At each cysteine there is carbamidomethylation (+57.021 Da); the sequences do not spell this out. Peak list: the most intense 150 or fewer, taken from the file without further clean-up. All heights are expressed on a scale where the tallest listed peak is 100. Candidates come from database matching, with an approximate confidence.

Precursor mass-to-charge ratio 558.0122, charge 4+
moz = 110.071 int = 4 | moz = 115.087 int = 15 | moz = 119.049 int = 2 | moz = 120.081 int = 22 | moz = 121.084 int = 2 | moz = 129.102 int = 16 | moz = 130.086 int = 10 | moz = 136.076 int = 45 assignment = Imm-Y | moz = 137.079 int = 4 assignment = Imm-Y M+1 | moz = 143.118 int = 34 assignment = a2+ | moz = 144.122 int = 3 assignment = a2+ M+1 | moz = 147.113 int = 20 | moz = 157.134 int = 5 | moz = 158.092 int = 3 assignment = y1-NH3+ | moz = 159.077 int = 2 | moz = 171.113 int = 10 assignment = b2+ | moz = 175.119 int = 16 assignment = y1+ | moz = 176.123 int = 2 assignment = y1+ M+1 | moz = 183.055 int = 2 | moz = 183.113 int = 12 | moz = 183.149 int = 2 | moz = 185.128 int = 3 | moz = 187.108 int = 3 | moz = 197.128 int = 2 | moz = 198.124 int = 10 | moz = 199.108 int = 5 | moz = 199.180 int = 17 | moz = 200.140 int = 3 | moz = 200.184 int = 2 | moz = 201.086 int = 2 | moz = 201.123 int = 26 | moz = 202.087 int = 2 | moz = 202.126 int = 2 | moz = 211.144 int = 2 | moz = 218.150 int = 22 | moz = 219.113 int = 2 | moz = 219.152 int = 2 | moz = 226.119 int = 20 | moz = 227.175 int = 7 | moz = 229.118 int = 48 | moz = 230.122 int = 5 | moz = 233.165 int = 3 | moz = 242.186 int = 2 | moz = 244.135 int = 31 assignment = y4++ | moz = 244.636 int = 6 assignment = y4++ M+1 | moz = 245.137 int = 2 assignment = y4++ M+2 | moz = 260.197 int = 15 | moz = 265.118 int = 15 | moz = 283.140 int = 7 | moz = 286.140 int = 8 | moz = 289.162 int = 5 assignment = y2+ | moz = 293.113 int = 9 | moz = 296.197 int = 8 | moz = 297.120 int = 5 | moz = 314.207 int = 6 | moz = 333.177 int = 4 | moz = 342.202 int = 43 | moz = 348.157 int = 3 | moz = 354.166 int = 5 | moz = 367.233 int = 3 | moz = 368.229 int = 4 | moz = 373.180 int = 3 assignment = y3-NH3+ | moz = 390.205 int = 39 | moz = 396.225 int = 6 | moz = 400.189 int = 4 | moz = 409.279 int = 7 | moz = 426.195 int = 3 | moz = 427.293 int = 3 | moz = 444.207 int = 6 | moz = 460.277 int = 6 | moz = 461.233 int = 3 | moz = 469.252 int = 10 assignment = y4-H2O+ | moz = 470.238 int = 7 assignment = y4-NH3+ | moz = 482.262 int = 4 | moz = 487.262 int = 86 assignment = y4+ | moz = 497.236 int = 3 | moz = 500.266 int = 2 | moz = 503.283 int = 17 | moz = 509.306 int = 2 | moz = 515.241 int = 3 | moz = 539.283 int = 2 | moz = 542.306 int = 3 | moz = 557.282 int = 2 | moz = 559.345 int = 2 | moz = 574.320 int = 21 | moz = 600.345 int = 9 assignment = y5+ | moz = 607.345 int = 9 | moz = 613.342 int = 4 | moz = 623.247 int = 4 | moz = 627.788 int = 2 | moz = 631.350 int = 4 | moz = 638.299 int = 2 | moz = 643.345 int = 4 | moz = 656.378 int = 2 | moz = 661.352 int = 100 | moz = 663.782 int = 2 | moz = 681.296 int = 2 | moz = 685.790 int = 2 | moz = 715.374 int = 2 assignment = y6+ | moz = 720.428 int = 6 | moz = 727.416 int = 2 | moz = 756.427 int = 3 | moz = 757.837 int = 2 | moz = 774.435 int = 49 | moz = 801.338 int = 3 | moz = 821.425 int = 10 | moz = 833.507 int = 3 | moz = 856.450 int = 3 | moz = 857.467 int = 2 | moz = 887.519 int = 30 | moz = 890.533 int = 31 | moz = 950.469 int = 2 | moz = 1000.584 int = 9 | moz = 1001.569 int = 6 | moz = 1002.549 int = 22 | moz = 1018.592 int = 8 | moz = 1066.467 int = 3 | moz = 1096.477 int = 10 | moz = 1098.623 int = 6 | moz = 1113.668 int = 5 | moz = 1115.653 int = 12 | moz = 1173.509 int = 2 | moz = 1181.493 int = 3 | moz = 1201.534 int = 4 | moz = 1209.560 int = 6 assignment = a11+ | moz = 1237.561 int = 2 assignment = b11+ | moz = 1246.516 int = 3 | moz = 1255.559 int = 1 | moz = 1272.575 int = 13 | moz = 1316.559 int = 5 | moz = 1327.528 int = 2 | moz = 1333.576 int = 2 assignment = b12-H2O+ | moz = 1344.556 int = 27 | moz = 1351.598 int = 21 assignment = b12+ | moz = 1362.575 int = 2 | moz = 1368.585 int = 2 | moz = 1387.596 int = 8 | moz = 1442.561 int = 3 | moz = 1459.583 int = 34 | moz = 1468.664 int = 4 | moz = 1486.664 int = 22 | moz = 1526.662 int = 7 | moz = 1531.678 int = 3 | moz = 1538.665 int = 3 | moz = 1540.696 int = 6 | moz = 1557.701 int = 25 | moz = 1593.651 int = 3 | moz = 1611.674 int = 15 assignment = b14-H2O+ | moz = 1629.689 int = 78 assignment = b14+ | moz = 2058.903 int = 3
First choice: GIDVQQVSCVINYDLPTNR + a calcium ion in place of two protons (+37.947 Da) (site open), probability 40%

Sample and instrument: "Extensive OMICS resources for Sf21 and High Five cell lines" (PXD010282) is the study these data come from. Species in the dataset: Spodoptera frugiperda and Trichoplusia ni. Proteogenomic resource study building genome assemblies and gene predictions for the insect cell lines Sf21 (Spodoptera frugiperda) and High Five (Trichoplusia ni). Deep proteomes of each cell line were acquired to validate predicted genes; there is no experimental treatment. Sample details: strain: Sf21; material: cells; extract: tryptic peptides, high pH reversed-phase prefractionated; method: MaxQuant Andromeda peak list, HCD FTMS. Protein digestion was performed with trypsin. Note that fragments of known charge are reported as if singly charged.